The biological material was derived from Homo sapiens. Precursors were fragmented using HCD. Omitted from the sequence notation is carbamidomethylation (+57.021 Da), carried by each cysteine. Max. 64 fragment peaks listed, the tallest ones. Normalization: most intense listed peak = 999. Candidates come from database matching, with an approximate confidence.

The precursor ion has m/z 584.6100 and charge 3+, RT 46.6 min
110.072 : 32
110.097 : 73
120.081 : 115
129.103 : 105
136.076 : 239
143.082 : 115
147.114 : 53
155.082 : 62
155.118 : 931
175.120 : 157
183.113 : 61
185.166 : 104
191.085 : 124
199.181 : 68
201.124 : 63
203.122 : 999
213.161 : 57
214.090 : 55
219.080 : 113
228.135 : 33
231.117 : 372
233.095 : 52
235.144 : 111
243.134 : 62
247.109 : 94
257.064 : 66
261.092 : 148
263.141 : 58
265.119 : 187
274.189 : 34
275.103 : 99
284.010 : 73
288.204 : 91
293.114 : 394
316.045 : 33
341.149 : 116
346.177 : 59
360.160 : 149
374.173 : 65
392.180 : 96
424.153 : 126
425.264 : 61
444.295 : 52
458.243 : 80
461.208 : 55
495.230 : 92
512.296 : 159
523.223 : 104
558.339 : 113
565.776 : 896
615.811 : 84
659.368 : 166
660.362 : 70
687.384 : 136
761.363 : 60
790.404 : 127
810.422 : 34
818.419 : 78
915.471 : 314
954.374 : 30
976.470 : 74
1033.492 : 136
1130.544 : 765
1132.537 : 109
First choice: VMEYVPGGEMFSHLR
Reliability: probable
Other possibilities: none
Chemical formula: C78H118N20O22S2 | Theoretical neutral mass: 1750.8171 Da | Mass error: -5.1 ppm | Share of listed intensity explained: 64% | Bonds covered: 12 of 14 | Precursor neutral mass: 1750.808 Da | Residues whose order the peaks leave open: V1-M2, G8-E9
Fragment ions:
110.072 : 32 imm(H)
110.097 : 73 n/a
120.081 : 115 imm(F)
129.103 : 105 n/a
136.076 : 239 imm(Y)
143.082 : 115 n/a
147.114 : 53 n/a
155.082 : 62 internal PG
155.118 : 931 n/a
175.120 : 157 y1+
183.113 : 61 n/a
185.166 : 104 n/a
191.085 : 124 n/a
199.181 : 68 n/a
201.124 : 63 n/a
203.122 : 999 a2+
213.161 : 57 n/a
214.090 : 55 n/a
219.080 : 113 n/a
228.135 : 33 n/a
231.117 : 372 b2+
233.095 : 52 internal ME-CO
235.144 : 111 internal YV-CO
243.134 : 62 n/a
247.109 : 94 n/a
257.064 : 66 n/a
261.092 : 148 internal ME
263.141 : 58 internal YV
265.119 : 187 internal EY-CO
274.189 : 34 n/a
275.103 : 99 internal EY-H2O
284.010 : 73 n/a
288.204 : 91 y2+
293.114 : 394 internal EY
316.045 : 33 n/a
341.149 : 116 internal PGGE
346.177 : 59 n/a
360.160 : 149 b3+
374.173 : 65 internal EYV-H2O
392.180 : 96 internal EYV
424.153 : 126 internal MEY
425.264 : 61 y3+
444.295 : 52 n/a
458.243 : 80 n/a
461.208 : 55 n/a
495.230 : 92 a4+
512.296 : 159 y4+
523.223 : 104 b4+
558.339 : 113 n/a
565.776 : 896 y10++
615.811 : 84 n/a
659.368 : 166 y5+
660.362 : 70 n/a
687.384 : 136 n/a
761.363 : 60 y13++
790.404 : 127 y6+
810.422 : 34 n/a
818.419 : 78 n/a
915.471 : 314 n/a
954.374 : 30 n/a
976.470 : 74 y8+
1033.492 : 136 y9+
1130.544 : 765 y10+
1132.537 : 109 n/a